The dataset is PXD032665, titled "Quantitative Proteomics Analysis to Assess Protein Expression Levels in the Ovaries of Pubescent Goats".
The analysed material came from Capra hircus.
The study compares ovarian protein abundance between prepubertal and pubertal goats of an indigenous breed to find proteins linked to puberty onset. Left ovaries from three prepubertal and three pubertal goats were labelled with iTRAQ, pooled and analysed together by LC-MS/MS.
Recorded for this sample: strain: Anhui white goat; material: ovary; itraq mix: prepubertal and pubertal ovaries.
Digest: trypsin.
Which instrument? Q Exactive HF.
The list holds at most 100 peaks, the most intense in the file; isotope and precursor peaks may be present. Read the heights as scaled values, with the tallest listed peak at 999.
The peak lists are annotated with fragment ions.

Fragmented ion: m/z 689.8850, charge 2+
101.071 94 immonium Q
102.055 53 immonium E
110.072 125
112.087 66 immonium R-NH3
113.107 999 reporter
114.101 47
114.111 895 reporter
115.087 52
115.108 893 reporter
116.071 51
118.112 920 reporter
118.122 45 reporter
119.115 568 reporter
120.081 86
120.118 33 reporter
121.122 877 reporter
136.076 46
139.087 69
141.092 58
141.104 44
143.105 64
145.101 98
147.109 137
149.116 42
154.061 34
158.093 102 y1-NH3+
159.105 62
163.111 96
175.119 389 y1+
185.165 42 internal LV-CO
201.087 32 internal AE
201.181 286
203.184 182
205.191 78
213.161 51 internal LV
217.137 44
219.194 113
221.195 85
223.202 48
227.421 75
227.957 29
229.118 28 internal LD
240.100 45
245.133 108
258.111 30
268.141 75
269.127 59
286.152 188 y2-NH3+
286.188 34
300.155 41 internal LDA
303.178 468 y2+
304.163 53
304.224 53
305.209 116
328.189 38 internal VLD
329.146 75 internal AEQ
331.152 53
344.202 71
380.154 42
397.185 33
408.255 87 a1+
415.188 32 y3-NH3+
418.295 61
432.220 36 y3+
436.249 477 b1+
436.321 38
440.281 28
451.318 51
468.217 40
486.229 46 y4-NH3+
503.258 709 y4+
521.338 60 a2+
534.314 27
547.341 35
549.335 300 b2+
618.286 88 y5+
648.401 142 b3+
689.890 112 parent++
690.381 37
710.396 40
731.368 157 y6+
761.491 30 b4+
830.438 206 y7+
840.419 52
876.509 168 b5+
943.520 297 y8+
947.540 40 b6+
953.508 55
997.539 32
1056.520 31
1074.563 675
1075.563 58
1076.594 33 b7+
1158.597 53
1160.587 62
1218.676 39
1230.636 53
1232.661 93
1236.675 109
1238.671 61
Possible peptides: {"[+304.2054]-MLVLDAEQR": "high"}
Modified residues: an iTRAQ 8-plex tag on the N-terminus
Calculated monoisotopic mass: 1377.7593 Da
Precursor error: -2.8 ppm
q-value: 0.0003
Order not shown by the fragments: none